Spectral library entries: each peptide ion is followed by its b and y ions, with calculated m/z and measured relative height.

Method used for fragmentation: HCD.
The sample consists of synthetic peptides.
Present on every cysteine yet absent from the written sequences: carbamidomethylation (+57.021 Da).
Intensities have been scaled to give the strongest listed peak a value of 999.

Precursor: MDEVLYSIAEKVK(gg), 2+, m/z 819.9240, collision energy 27
#1 '247.075','200' = b(2)
#2 '261.156','360' = y(1)
#3 '360.224','190' = y(2)
#4 '376.117','609' = b(3)
#5 '475.186','490' = b(4)
#6 '488.319','240' = y(3)
#7 '588.270','250' = b(5)
#8 '617.362','220' = y(4)
#9 '688.399','639' = y(5)
#10 '696.890','20' = y(11)^2
#11 '751.333','140' = b(6)
#12 '754.404','20' = y(12)^2
#13 '801.483','310' = y(6)
#14 '838.365','70' = b(7)
#15 '888.515','909' = y(7)
#16 '951.449','30' = b(8)
#17 '1051.578','999' = y(8)
#18 '1151.529','20' = b(10)
#19 '1164.662','599' = y(9)
#20 '1263.731','90' = y(10)
#21 '1378.692','180' = b(12)

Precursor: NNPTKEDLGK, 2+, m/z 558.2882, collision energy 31
#1 '147.113','138' = y(1)
#2 '204.134','159' = y(2)
#3 '229.093','308' = b(2)
#4 '317.218','298' = y(3)
#5 '432.245','74' = y(4)
#6 '444.245','574' = y(8)^2
#7 '501.267','202' = y(9)^2
#8 '561.288','138' = y(5)
#9 '689.383','128' = y(6)
#10 '790.430','128' = y(7)
#11 '799.358','106' = b(7)
#12 '887.483','999' = y(8)

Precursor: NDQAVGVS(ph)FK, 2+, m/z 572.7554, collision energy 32
#1 '147.113','200' = y(1)
#2 '230.077','709' = b(2)
#3 '294.181','260' = y(2)
#4 '358.136','999' = b(3)
#5 '429.173','699' = b(4)
#6 '461.180','230' = y(3)
#7 '528.241','50' = b(5)
#8 '560.248','30' = y(4)
#9 '617.269','759' = y(5)
#10 '716.338','460' = y(6)
#11 '787.375','509' = y(7)
#12 '1030.460','30' = y(9)

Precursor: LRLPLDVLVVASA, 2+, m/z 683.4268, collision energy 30
#1 '177.087','430' = y(2)
#2 '248.124','140' = y(3)
#3 '347.193','70' = y(4)
#4 '383.277','30' = b(3)
#5 '404.258','310' = b(7)^2
#6 '446.261','10' = y(5)
#7 '460.800','819' = b(8)^2
#8 '510.334','999' = b(9)^2
#9 '559.868','210' = b(10)^2
#10 '593.413','30' = b(5)
#11 '595.387','50' = b(11)^2
#12 '638.903','20' = b(12)^2
#13 '708.440','180' = b(6)
#14 '807.509','509' = b(7)
#15 '920.593','849' = b(8)
#16 '1019.661','919' = b(9)
#17 '1118.730','300' = b(10)
#18 '1189.767','170' = b(11)

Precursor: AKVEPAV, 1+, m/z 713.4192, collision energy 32
#1 '118.086','30' = y(1)
#2 '189.123','300' = y(2)
#3 '200.139','310' = b(2)
#4 '286.176','999' = y(3)
#5 '299.208','210' = b(3)
#6 '415.219','150' = y(4)
#7 '428.250','789' = b(4)
#8 '514.287','20' = y(5)
#9 '525.303','60' = b(5)
#10 '596.340','80' = b(6)
#11 '642.382','30' = y(6)

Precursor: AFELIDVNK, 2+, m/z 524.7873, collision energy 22
#1 '147.113','30' = y(1)
#2 '219.113','829' = b(2)
#3 '261.156','80' = y(2)
#4 '294.671','20' = y(5)^2
#5 '348.155','430' = b(3)
#6 '360.224','70' = y(3)
#7 '415.735','70' = y(7)^2
#8 '461.239','210' = b(4)
#9 '475.251','320' = y(4)
#10 '489.269','170' = y(8)^2
#11 '574.324','70' = b(5)
#12 '588.335','509' = y(5)
#13 '689.350','20' = b(6)
#14 '701.419','559' = y(6)
#15 '788.419','20' = b(7)
#16 '830.462','999' = y(7)
#17 '977.530','20' = y(8)

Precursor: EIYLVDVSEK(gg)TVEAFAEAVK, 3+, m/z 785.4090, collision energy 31
#1 '147.113','350' = y(1)
#2 '243.134','519' = b(2)
#3 '246.181','160' = y(2)
#4 '317.218','290' = y(3)
#5 '406.197','539' = b(3)
#6 '446.261','160' = y(4)
#7 '517.298','290' = y(5)
#8 '519.281','250' = b(4)
#9 '653.854','260' = y(11)^2
#10 '664.366','450' = y(6)
#11 '718.375','130' = y(12)^2
#12 '735.404','480' = y(7)
#13 '761.891','480' = y(13)^2
#14 '811.425','310' = y(14)^2
#15 '832.445','180' = b(7)
#16 '864.446','999' = y(8)
#17 '868.939','410' = y(15)^2
#18 '918.473','609' = y(16)^2
#19 '919.477','300' = b(8)
#20 '963.515','460' = y(9)
#21 '975.015','170' = y(17)^2
#22 '1048.520','120' = b(9)
#23 '1056.547','450' = y(18)^2
#24 '1064.562','629' = y(10)
#25 '1306.700','120' = y(11)
#26 '1522.775','110' = y(13)